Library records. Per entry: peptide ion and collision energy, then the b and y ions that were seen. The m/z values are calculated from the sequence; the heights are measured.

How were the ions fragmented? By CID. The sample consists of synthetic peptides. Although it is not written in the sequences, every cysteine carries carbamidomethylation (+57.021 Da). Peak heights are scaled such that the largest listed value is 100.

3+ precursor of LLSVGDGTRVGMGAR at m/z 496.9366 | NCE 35
  175.119 : 1 = y1
  227.175 : 16 = b2
  246.123 : 1 = y5²⁺
  246.156 : 1 = y2
  303.178 : 1 = y3
  314.207 : 3 = b3
  373.708 : 1 = y7²⁺
  413.276 : 2 = b4
  424.232 : 2 = y8²⁺
  434.218 : 2 = y4
  450.251 : 4 = b9²⁺
  452.743 : 5 = y9²⁺
  470.297 : 5 = b5
  491.239 : 66 = y5
  510.256 : 3 = y10²⁺
  528.296 : 1 = b11²⁺
  538.767 : 18 = y11²⁺
  588.301 : 12 = y12²⁺
  590.308 : 2 = y6
  593.816 : 1 = b12²⁺
  631.817 : 100 = y13²⁺
  642.346 : 2 = b7
  688.359 : 7 = y14²⁺
  743.393 : 1 = b8
  746.409 : 1 = y7
  847.457 : 1 = y8
  899.495 : 1 = b9
  904.478 : 1 = y9
  998.563 : 1 = b10
  1175.595 : 1 = y12

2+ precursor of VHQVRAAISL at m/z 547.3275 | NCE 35
  219.134 : 15 = y2
  237.135 : 44 = b2
  310.685 : 1 = b5²⁺
  332.218 : 6 = y3
  346.204 : 3 = b6²⁺
  365.193 : 16 = b3
  365.235 : 16 = y7²⁺
  381.722 : 31 = b7²⁺
  403.255 : 1 = y4
  438.264 : 100 = b8²⁺
  464.262 : 9 = b4
  474.292 : 3 = y5
  481.780 : 80 = b9²⁺
  497.793 : 44 = y9²⁺
  620.363 : 5 = b5
  630.393 : 11 = y6
  691.400 : 4 = b6
  729.462 : 24 = y7
  762.437 : 20 = b7
  857.520 : 74 = y8
  875.521 : 33 = b8
  962.553 : 2 = b9
  994.579 : 1 = y9

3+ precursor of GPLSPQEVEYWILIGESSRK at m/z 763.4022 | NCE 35
  239.143 : 1 = y4²⁺
  268.166 : 1 = b3
  303.214 : 1 = y2
  303.664 : 1 = y5²⁺
  332.175 : 1 = y6²⁺
  355.198 : 4 = b4
  388.717 : 1 = y7²⁺
  390.246 : 1 = y3
  445.259 : 1 = y8²⁺
  452.250 : 1 = b5
  477.278 : 1 = y4
  580.309 : 1 = b6
  594.840 : 1 = y10²⁺
  606.321 : 1 = y5
  663.342 : 3 = y6
  676.372 : 1 = y11²⁺
  709.352 : 1 = b7
  740.893 : 2 = y12²⁺
  776.426 : 1 = y7
  790.428 : 3 = y13²⁺
  808.420 : 1 = b8
  854.949 : 2 = y14²⁺
  889.510 : 1 = y8
  918.978 : 3 = y15²⁺
  937.463 : 1 = b9
  967.505 : 100 = y16²⁺
  1002.594 : 2 = y9
  1011.021 : 55 = y17²⁺
  1067.563 : 14 = y18²⁺
  1071.547 : 1 = b19²⁺
  1100.526 : 1 = b10
  1188.674 : 1 = y10
  1286.605 : 1 = b11
  1351.737 : 1 = y11
  1399.689 : 1 = b12
  1480.779 : 1 = y12
  1512.773 : 1 = b13
  1579.848 : 1 = y13
  1625.857 : 1 = b14
  1708.891 : 1 = y14

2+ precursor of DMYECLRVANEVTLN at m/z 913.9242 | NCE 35
  347.193 : 12 = y3
  410.138 : 2 = b3
  446.261 : 8 = y4
  508.280 : 2 = y9²⁺
  534.236 : 1 = b8²⁺
  539.181 : 7 = b4
  575.304 : 4 = y5
  626.776 : 5 = b10²⁺
  689.346 : 13 = y6
  691.297 : 17 = b11²⁺
  699.211 : 4 = b5
  709.359 : 10 = y12²⁺
  740.832 : 25 = b12²⁺
  760.384 : 9 = y7
  790.891 : 26 = y13²⁺
  791.355 : 79 = b13²⁺
  812.295 : 17 = b6
  847.897 : 100 = b14²⁺
  856.411 : 69 = y14²⁺
  859.452 : 14 = y8
  968.396 : 21 = b7
  1015.553 : 10 = y9
  1067.465 : 23 = b8
  1128.637 : 8 = y10
  1138.502 : 42 = b9
  1252.545 : 15 = b10
  1288.668 : 6 = y11
  1381.588 : 25 = b11
  1417.710 : 7 = y12
  1480.656 : 50 = b12
  1580.774 : 3 = y13
  1581.704 : 10 = b13
  1694.788 : 1 = b14
  1711.814 : 1 = y14

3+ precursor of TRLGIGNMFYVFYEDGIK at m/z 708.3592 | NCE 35
  258.156 : 3 = b2
  260.197 : 3 = y2
  271.176 : 1 = b5²⁺
  281.148 : 1 = y5²⁺
  317.218 : 7 = y3
  371.240 : 3 = b3
  422.229 : 8 = b8²⁺
  428.262 : 3 = b4
  432.245 : 10 = y4
  436.213 : 11 = y7²⁺
  485.748 : 9 = y8²⁺
  495.763 : 20 = b9²⁺
  541.346 : 7 = b5
  561.288 : 33 = y5
  567.279 : 23 = y9²⁺
  577.295 : 35 = b10²⁺
  598.367 : 5 = b6
  700.363 : 61 = b12²⁺
  712.410 : 2 = b7
  724.351 : 64 = y6
  781.895 : 23 = b13²⁺
  791.866 : 4 = y13²⁺
  843.451 : 13 = b8
  846.416 : 13 = b14²⁺
  848.408 : 5 = y14²⁺
  871.420 : 100 = y7
  903.930 : 6 = b15²⁺
  932.440 : 16 = b16²⁺
  933.461 : 12 = y16²⁺
  970.488 : 48 = y8
  990.519 : 43 = b9
  1011.511 : 2 = y17²⁺
  1133.551 : 28 = y9
  1153.582 : 8 = b10
  1252.651 : 5 = b11
  1280.620 : 3 = y10
  1399.719 : 1 = b12
  1411.660 : 1 = y11
  1582.725 : 1 = y13
  1865.914 : 1 = y16

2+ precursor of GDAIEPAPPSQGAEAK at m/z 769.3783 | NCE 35
  218.150 : 1 = y2
  244.093 : 2 = b3
  347.193 : 1 = y3
  357.177 : 3 = b4
  394.201 : 1 = y8²⁺
  418.230 : 1 = y4
  442.727 : 10 = y9²⁺
  475.251 : 2 = y5
  478.246 : 1 = y10²⁺
  486.219 : 19 = b5
  526.772 : 9 = y11²⁺
  583.272 : 1 = b6
  591.293 : 9 = y12²⁺
  603.310 : 1 = y6
  647.836 : 2 = y13²⁺
  654.309 : 24 = b7
  683.354 : 1 = y14²⁺
  690.342 : 1 = y7
  740.868 : 1 = y15²⁺
  751.362 : 3 = b8
  787.394 : 2 = y8
  884.447 : 41 = y9
  935.447 : 1 = b10
  955.484 : 3 = y10
  1052.537 : 100 = y11
  1063.505 : 1 = b11
  1120.527 : 1 = b12
  1181.580 : 13 = y12
  1191.564 : 1 = b13
  1294.664 : 1 = y13
  1320.607 : 2 = b14
  1391.644 : 2 = b15